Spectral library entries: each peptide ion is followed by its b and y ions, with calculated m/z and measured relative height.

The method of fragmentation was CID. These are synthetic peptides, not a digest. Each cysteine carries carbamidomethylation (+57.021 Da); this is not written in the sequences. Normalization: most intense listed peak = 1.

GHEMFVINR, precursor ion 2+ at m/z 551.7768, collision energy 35
175.12/0.02 y1
195.09/0.32 b2
228.09/0.01 b4++
251.16/0.01 y4++
289.16/0.08 y2
301.62/0.01 b5++
324.13/0.34 b3
351.16/0.01 b6++
390.22/0.01 y6++
402.25/0.19 y3
407.70/0.01 b7++
455.17/0.15 b4
464.72/0.01 b8++
501.31/0.25 y4
523.27/0.10 y8++
602.24/0.15 b5
648.38/0.48 y5
701.31/0.17 b6
779.42/0.66 y6
814.39/0.09 b7
908.47/1.00 y7
928.43/0.03 b8
1045.52/0.01 y8

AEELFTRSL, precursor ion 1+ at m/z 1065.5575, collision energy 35
330.13/0.02 b3
375.24/0.01 y3
443.21/0.04 b4
476.28/0.02 y4
590.28/0.04 b5
623.35/0.10 y5
691.33/0.03 b6
736.44/0.61 y6
847.43/0.43 b7
865.48/1.00 y7
934.46/0.11 b8
994.52/0.01 y8

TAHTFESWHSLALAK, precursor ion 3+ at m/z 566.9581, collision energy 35
173.09/0.03 b2
218.15/0.03 y2
258.18/0.01 y5++
310.15/0.16 b3
331.23/0.03 y3
344.16/0.01 b6++
370.23/0.28 y7++
387.67/0.01 b7++
402.27/0.07 y4
411.20/0.12 b4
463.27/0.15 y8++
480.71/0.06 b8++
506.78/0.31 y9++
515.36/0.16 y5
549.24/0.83 b9++
558.27/0.40 b5
571.30/0.01 y10++
592.76/0.08 b10++
602.39/0.51 y6
644.84/0.42 y11++
649.30/0.07 b11++
684.82/0.16 b12++
687.31/0.25 b6
695.36/1.00 y12++
739.45/0.21 y7
741.36/0.17 b13++
763.89/0.43 y13++
774.34/0.07 b7
776.88/0.16 b14++
799.41/0.02 y14++
925.53/0.04 y8
960.42/0.07 b8
1012.56/0.01 y9
1141.60/0.01 y10
1184.51/0.01 b10
1288.67/0.01 y11
1368.63/0.01 b12
1389.72/0.01 y12

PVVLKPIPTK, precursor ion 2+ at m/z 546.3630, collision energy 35
197.13/0.41 b2
248.16/0.05 y2
278.18/0.01 y5++
296.20/0.43 b3
342.23/0.03 y6++
345.21/0.53 y3
374.26/0.01 b7++
398.77/0.02 y7++
409.28/0.24 b4
422.79/0.01 b8++
448.30/0.68 y8++
458.30/0.02 y4
473.31/0.03 b9++
497.84/0.25 y9++
537.38/1.00 b5
555.35/0.46 y5
634.43/0.02 b6
683.45/0.45 y6
747.51/0.49 b7
796.53/0.61 y7
844.57/0.03 b8
895.60/0.89 y8
945.61/0.13 b9
994.67/0.04 y9

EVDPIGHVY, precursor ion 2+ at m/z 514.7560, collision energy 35
182.08/0.96 y1
229.12/0.04 b2
281.15/0.02 y2
343.19/0.39 y6++
344.15/0.11 b3
400.70/0.27 y7++
418.21/0.03 y3
424.22/0.52 b8++
441.20/0.01 b4
450.23/0.01 y8++
475.23/0.84 y4
554.28/0.01 b5
588.31/0.06 y5
611.30/0.01 b6
685.37/0.24 y6
748.36/0.01 b7
800.39/0.19 y7
847.43/1.00 b8
899.46/0.01 y8

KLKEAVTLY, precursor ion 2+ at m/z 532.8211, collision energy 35
182.08/0.17 y1
242.19/0.06 b2
250.17/0.01 b4++
285.68/0.01 b5++
295.17/0.28 y2
335.22/0.04 b6++
370.28/0.07 b3
385.74/0.06 b7++
396.21/0.09 y3
412.23/0.01 y7++
442.28/1.00 b8++
495.28/0.03 y4
499.32/0.04 b4
566.32/0.01 y5
570.36/0.13 b5
669.43/0.82 b6
695.36/0.02 y6
770.48/0.45 b7
823.46/0.11 y7
883.56/0.38 b8
936.54/0.18 y8

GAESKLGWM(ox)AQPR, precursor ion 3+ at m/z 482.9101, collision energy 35
129.07/0.01 b2
136.59/0.01 y2++
175.12/0.01 y1
200.62/0.01 y3++
236.14/0.01 y4++
237.12/0.01 b5++
258.11/0.04 b3
272.17/0.07 y2
309.66/0.03 y5++
322.17/0.01 b7++
345.14/0.04 b4
400.23/0.06 y3
402.69/0.07 y6++
415.21/0.05 b8++
431.21/0.03 y7++
471.27/0.15 y4
473.24/0.06 b5
487.75/0.01 y8++
488.73/0.01 b9++
524.25/0.06 b10++
551.79/0.09 y9++
586.32/0.02 b6
588.28/0.05 b11++
595.31/0.48 y10++
618.30/0.05 y5
643.34/0.04 b7
659.83/1.00 y11++
695.35/0.01 y12++
804.38/0.01 y6
829.42/0.01 b8
861.40/0.01 y7
976.46/0.01 b9
1047.49/0.01 b10

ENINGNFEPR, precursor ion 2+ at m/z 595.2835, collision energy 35
175.12/0.02 y1
244.09/0.08 b2
272.17/1.00 y2
357.18/0.06 b3
360.18/0.01 y6++
401.21/0.53 y3
417.20/0.02 y7++
471.22/0.04 b4
473.74/0.10 y8++
528.24/0.01 b5
530.76/0.05 y9++
548.28/0.28 y4
642.28/0.04 b6
662.33/0.11 y5
719.35/0.39 y6
789.35/0.06 b7
833.39/0.53 y7
918.40/0.16 b8
946.47/0.14 y8
1015.45/0.01 b9
1060.52/0.01 y9

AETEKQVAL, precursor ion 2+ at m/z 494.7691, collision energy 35
201.09/0.14 b2
203.14/0.24 y2
280.14/0.01 b5++
302.13/0.07 b3
302.21/0.07 y3
344.17/0.01 b6++
344.21/0.01 y6++
393.70/0.10 b7++
394.73/0.16 y7++
429.22/1.00 b8++
430.27/0.04 y4
431.18/0.06 b4
459.25/0.01 y8++
558.36/0.06 y5
559.27/0.04 b5
687.33/0.13 b6
687.40/0.13 y6
786.40/0.53 b7
788.45/0.39 y7
857.44/0.53 b8
917.49/0.01 y8

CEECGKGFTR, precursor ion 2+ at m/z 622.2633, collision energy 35
175.12/0.01 y1
276.17/0.10 y2
290.08/0.31 b2
304.68/0.01 y5++
333.19/0.02 y6++
382.64/0.01 b6++
411.15/0.01 b7++
413.21/0.14 y7++
419.12/0.35 b3
423.24/0.12 y3
477.73/0.33 y8++
480.26/1.00 y4
484.68/0.04 b8++
542.25/0.10 y9++
579.15/0.16 b4
608.35/0.18 y5
636.18/0.05 b5
665.37/0.53 y6
764.27/0.13 b6
821.29/0.03 b7
825.40/0.67 y7
954.45/0.58 y8
968.36/0.09 b8
1069.41/0.10 b9
1083.49/0.02 y9

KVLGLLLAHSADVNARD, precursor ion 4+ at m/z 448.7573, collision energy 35
134.04/0.01 y1
171.13/0.01 b3++
181.10/0.01 y3++
228.17/0.01 b2
238.12/0.11 y4++
256.18/0.01 b5++
287.65/0.08 y5++
290.15/0.06 y2
312.73/0.13 b6++
315.88/0.01 b9+++
341.25/0.01 b3
345.16/0.02 y6++
352.50/0.01 y10+++
361.18/0.32 y3
369.27/0.09 b7++
380.68/0.01 y7++
390.20/0.15 y11+++
398.28/0.06 b4
404.79/0.03 b8++
406.91/0.08 b12+++
424.20/0.02 y8++
427.89/0.08 y12+++
439.93/0.12 b13+++
465.58/0.01 y13+++
473.32/0.02 b9++
475.23/0.53 y4
477.95/0.10 b14+++
484.59/0.01 y14+++
492.73/0.02 y9++
501.63/0.06 b15+++
511.36/0.41 b5
516.83/0.01 b10++
522.29/0.01 y15+++
528.25/0.19 y10++
552.35/0.05 b11++
555.31/0.02 y16+++
574.29/0.02 y5
584.79/0.37 y11++
609.86/1.00 b12++
624.44/0.19 b6
641.33/0.07 y12++
659.40/0.56 b13++
689.32/0.01 y6
716.42/0.07 b14++
726.38/0.01 y14++
737.53/0.01 b7
760.36/0.01 y7
808.57/0.01 b8
829.99/0.01 b16++
832.46/0.01 y16++
847.39/0.01 y8
945.62/0.01 b9
1218.72/0.01 b12

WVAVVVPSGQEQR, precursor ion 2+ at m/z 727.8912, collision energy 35
286.15/0.07 b2
303.18/0.01 y2
357.19/0.09 b3
401.20/0.01 y7++
432.22/0.01 y3
456.26/0.19 b4
549.80/0.01 y10++
555.33/0.39 b5
560.28/0.01 y4
585.32/0.07 y11++
617.30/0.02 y5
654.40/0.52 b6
704.33/0.03 y6
751.45/0.02 b7
801.38/1.00 y7
838.48/0.01 b8
895.50/0.01 b9
900.45/0.45 y8
999.52/0.35 y9
1023.56/0.01 b10
1098.59/0.07 y10
1152.60/0.01 b11
1169.63/0.11 y11
1280.66/0.01 b12

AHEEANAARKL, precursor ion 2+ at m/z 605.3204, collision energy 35
209.10/0.44 b2
260.20/0.13 y2
338.15/0.41 b3
416.30/0.02 y3
467.19/0.30 b4
475.73/0.05 b9++
487.34/0.20 y4
501.27/0.07 y9++
538.23/0.18 b5
539.77/0.98 b10++
558.37/0.29 y5
569.80/0.39 y10++
652.27/0.04 b6
672.42/0.30 y6
723.31/0.13 b7
743.45/0.66 y7
794.34/0.15 b8
872.49/0.52 y8
950.44/0.08 b9
1001.54/1.00 y9